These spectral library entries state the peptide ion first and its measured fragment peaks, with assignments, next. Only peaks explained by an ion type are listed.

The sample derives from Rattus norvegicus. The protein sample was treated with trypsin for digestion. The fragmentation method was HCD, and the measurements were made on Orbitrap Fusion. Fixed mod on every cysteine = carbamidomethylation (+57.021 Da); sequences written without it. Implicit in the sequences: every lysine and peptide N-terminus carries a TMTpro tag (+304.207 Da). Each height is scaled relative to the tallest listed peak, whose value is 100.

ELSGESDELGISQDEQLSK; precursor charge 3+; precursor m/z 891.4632
187.071 [6] [int GE] 216.098 [20] [int SQ]
244.093 [6] [int QD] 245.077 [17] [int DE]
305.214 [14] [cleaved tag] 331.124 [14] [int SQD]
373.135 [6] [int QDE] 434.257 [28] [b1]
451.319 [51] [y1] 538.352 [100] [y2]
547.341 [22] [b2] 634.373 [22] [b3]
651.436 [34] [y3] 691.395 [10] [b4]
779.495 [7] [y4] 820.437 [27] [b5]
907.468 [10] [b6] 908.535 [6] [y5]
1022.496 [21] [b7] 1023.563 [7] [y6]
1151.538 [26] [b8] 1264.622 [6] [b9]
1321.643 [14] [b10]
Match probability: 99%

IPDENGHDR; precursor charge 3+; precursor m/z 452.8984
158.092 [5] [y1-NH3] 167.093 [3] [int GH-CO]
175.119 [47] [y1] 185.092 [7] [int PD-CO]
195.088 [9] [int GH] 213.087 [17] [int PD]
214.106 [5] [y3^2] 225.098 [3] [int HD-CO]
253.093 [4] [int HD] 273.119 [5] [y2-NH3]
290.146 [17] [y2] 305.214 [39] [cleaved tag]
342.129 [3] [int PDE] 355.154 [3] [y6-H2O^2]
390.303 [52] [a1] 418.298 [100] [b1]
427.205 [9] [y3] 484.226 [24] [y4]
581.242 [8] [y5-NH3] 598.269 [15] [y5]
630.378 [16] [b3] 709.301 [7] [y6-H2O]
710.282 [7] [y6-NH3] 727.311 [9] [y6]
759.422 [3] [b4] 825.312 [5] [y7-NH3]
842.337 [6] [y7] 939.390 [4] [y8]
Match probability: 99%

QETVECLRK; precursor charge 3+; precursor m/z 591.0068
305.214 [100] [cleaved tag] 433.273 [56] [b1]
451.320 [71] [y1] 545.290 [25] [b2-NH3]
562.316 [40] [b2] 663.363 [41] [b3]
762.434 [20] [b4] 891.474 [18] [b5]
Match probability: 99%

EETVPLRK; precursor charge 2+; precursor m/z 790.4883
305.214 [33] [cleaved tag] 406.262 [17] [a1]
434.257 [53] [b1] 451.320 [74] [y1]
563.299 [34] [b2] 646.337 [15] [b3-H2O]
664.347 [55] [b3] 735.420 [22] [a4]
745.404 [22] [b4-H2O] 763.415 [62] [b4]
781.975 [18] [precursor-NH3^2] 800.531 [100] [y4-NH3]
817.558 [55] [y4] 916.626 [21] [y5]
1017.674 [50] [y6] 1129.645 [16] [b7]
1146.715 [47] [y7]
Match probability: 99%

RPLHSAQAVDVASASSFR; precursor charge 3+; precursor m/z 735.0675
120.081 [12] [imm F] 158.092 [15] [y1-NH3]
175.119 [43] [y1] 305.161 [14] [y2-NH3]
322.187 [9] [y2] 392.192 [9] [y3-NH3]
404.759 [9] [b4^2] 439.761 [12] [b5-NH3^2]
448.275 [16] [b5^2] 483.794 [25] [b6^2]
539.309 [10] [b7-NH3^2] 547.823 [77] [b7^2]
583.341 [38] [b8^2] 632.875 [11] [b9^2]
654.320 [25] [y6] 654.425 [21] [b3-NH3]
681.876 [10] [b10-NH3^2] 690.389 [86] [b10^2]
725.357 [43] [y7] 739.923 [10] [b11^2]
824.426 [100] [y8] 939.453 [48] [y9]
1038.521 [24] [y10] 1109.559 [21] [y11]
1395.685 [16] [y14] 1742.884 [16] [y17]
Match probability: 99%

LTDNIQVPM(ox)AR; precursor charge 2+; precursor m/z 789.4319
175.119 [40] [y1] 246.156 [15] [y2]
305.214 [33] [cleaved tag] 390.303 [27] [a1]
418.298 [53] [b1] 426.245 [52] [y4-CH4SO]
519.346 [13] [b2] 525.314 [14] [y5-CH4SO]
634.373 [41] [b3] 653.372 [12] [y6-CH4SO]
748.415 [31] [b4] 757.436 [45] [precursor-CH4SO^2]
766.457 [10] [y7-CH4SO] 833.507 [13] [a5]
861.501 [22] [b5] 880.499 [100] [y8-CH4SO]
989.557 [33] [b6] 1088.626 [12] [b7]
1096.574 [27] [y10-CH4SO]
Match probability: 99%